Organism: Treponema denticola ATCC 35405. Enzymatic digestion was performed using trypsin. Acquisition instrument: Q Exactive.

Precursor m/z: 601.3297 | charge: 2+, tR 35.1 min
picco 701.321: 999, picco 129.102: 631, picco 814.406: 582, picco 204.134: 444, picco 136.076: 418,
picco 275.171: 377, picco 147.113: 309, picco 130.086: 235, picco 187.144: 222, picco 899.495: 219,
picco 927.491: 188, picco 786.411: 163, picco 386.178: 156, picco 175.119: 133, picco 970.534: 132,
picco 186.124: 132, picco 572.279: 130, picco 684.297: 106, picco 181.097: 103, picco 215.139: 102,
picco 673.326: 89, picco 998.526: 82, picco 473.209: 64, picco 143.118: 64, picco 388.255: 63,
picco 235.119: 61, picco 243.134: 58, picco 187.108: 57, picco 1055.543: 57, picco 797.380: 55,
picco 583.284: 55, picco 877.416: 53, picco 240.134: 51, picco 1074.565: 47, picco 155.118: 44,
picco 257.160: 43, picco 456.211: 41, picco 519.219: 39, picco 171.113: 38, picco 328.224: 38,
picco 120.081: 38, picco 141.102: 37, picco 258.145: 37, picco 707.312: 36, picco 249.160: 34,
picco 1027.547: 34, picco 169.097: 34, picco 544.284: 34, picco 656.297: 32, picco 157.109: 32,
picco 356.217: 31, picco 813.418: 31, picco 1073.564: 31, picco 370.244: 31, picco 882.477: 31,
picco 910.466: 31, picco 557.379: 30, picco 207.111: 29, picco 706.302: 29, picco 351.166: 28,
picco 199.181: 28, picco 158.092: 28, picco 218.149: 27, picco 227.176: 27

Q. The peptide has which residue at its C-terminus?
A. K = lysine.

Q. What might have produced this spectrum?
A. RNDSVEIIAGK
Assignment confidence: 99%
Other candidates: -

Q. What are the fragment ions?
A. 129.102: y1-18 | 130.086: y1-17 | 147.113: y1 | 186.124: y2-18 | 187.108: y2-17 | 199.181: internal-II-28 | 204.134: y2 | 215.139: internal-EI-28 | 227.176: internal-II | 243.134: internal-EI | 257.160: y3-18 | 258.145: y3-17 | 275.171: y3 | 351.166: b6^2 | 356.217: internal-EII | 370.244: y4-18 | 386.178: b3 | 388.255: y4 | 473.209: b4 | 544.284: a5 | 572.279: b5 | 673.326: a6 | 684.297: b6-17 | 701.321: b6 | 786.411: a7 | 797.380: b7-17 | 814.406: b7 | 899.495: a8 | 910.466: b8-17 | 927.491: b8 | 970.534: a9 | 998.526: b9 | 1027.547: y10-18 | 1055.543: b10

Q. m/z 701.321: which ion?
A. The ion at m/z 701.321 is b6, corresponding to the first 6 residues (RNDSVE), charge 1+.